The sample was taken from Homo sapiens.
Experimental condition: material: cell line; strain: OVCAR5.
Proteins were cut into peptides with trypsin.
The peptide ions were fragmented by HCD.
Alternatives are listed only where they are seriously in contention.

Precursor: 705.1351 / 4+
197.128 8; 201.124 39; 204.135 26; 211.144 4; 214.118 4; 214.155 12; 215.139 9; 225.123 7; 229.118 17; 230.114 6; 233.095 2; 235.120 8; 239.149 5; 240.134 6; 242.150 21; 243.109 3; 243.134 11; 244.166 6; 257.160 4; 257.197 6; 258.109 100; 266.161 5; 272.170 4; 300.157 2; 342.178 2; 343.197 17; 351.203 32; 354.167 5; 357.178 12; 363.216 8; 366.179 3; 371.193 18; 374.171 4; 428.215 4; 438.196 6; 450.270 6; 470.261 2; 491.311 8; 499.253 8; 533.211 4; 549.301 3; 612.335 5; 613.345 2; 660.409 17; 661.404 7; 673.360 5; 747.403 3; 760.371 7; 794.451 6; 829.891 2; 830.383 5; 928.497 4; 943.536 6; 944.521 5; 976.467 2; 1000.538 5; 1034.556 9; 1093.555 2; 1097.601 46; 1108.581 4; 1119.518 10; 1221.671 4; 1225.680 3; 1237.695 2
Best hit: AADLQLEMTQKPHKKPGPGEPLVFGK isolated at M+1 (good)
Elemental formula: C127H206N34O36S
Protein's organism: Homo sapiens
Precursor neutral mass: 2816.511 Da (M+1 peak)
Residues whose order the peaks leave open: A1-D3, E7-K11, P12-K14, P18-E20, P21-L22, G25-K26
Ions assigned:
197.128 8 "?"; 201.124 39 "int. DL-CO"; 204.135 26 "y_2"; 211.144 4 "int. PL"; 214.118 4 "?"; 214.155 12 "int. LQ-CO"; 215.139 9 "int. LE-CO"; 225.123 7 "int. LE-H2O"; 229.118 17 "int. DL"; 230.114 6 "a_3"; 233.095 2 "int. MT"; 235.120 8 "int. PH"; 239.149 5 "?"; 240.134 6 "?"; 242.150 21 "int. LQ"; 243.109 3 "?"; 243.134 11 "int. LE"; 244.166 6 "?"; 257.160 4 "int. QK"; 257.197 6 "int. KK"; 258.109 100 "b_3"; 266.161 5 "int. HK"; 272.170 4 "?"; 300.157 2 "int. ADL"; 342.178 2 "?"; 343.197 17 "a_4"; 351.203 32 "y_3"; 354.167 5 "?"; 357.178 12 "int. DLQ"; 363.216 8 "int. KPH"; 366.179 3 "?"; 371.193 18 "b_4"; 374.171 4 "?"; 428.215 4 "int. ADLQ"; 438.196 6 "int. PGPGE"; 450.270 6 "y_4"; 470.261 2 "int. DLQL"; 491.311 8 "int. KPHK"; 499.253 8 "b_5"; 533.211 4 "?"; 549.301 3 "y_11++"; 612.335 5 "b_6"; 613.345 2 "y_12++"; 660.409 17 "y_6"; 661.404 7 "?"; 673.360 5 "?"; 747.403 3 "?"; 760.371 7 "?"; 794.451 6 "y_15++"; 829.891 2 "?"; 830.383 5 "?"; 928.497 4 "b_17-H2O++"; 943.536 6 "y_9"; 944.521 5 "?"; 976.467 2 "?"; 1000.538 5 "y_10"; 1034.556 9 "?"; 1093.555 2 "?"; 1097.601 46 "y_11"; 1108.581 4 "?"; 1119.518 10 "?"; 1221.671 4 "?"; 1225.680 3 "y_12"; 1237.695 2 "?"